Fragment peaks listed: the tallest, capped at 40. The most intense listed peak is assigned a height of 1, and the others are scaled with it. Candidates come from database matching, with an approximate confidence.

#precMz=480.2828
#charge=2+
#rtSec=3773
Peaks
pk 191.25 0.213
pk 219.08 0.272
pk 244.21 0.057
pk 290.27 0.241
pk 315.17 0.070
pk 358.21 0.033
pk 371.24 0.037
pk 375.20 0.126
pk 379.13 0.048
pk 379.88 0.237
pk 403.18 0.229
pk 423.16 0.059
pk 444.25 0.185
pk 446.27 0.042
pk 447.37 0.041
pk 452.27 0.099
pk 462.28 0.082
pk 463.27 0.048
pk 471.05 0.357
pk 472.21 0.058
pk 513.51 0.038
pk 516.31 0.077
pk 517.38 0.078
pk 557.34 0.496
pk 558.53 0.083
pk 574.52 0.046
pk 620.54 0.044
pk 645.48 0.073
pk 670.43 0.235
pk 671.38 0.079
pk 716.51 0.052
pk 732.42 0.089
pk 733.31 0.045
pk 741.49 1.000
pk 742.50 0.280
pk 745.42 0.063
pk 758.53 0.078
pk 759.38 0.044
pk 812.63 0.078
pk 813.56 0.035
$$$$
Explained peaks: 191.25 [a2+], 219.08 [b2+], 244.21 [y2+], 290.27 [b3+], 315.17 [y3+], 371.24 [y7++], 375.20 [a4+], 403.18 [b4+], 444.25 [y4+], 471.05 [prec-H2O++], 516.31 [b5+], 557.34 [y5+], 558.53 [y5+ isotope], 645.48 [b6+], 670.43 [y6+], 671.38 [y6+ isotope], 716.51 [b7+], 741.49 [y7+], 742.50 [y7+ isotope], 812.63 [y8+]
Top hit: FAALIEAPK
Certainty: 0.99
Molecular formula: C46H74N10O12; Explained intensity: 76%; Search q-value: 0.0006; Protein match: acetyl-CoA C-acyltransferase (MXAN_5135, Q1D234); Position in protein: 391-399; Order taken from the database: P8-K9

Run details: Sample organism: Myxococcus xanthus DK 1622. Colony cells at interaction zone scraped from CTT agar, sonicated in PBS, reduced/alkylated, filter desalted, trypsin in-solution digest, ZipTip C18; nano-LC C18 (Reprosil) 120 min gradient, LTQ Orbitrap Velos Pro, DDA top10 CID. Recorded for this sample: strain: DK1622; material: colony cells from interaction zone; medium: CTT agar (1.5%); pairing: wild type with wild type (non-boundary); genotype: wild type. The digest was prepared with trypsin. Acquisition: CID on LTQ Orbitrap Velos. Fragment masses are of low resolution, good to about 0.5 m/z.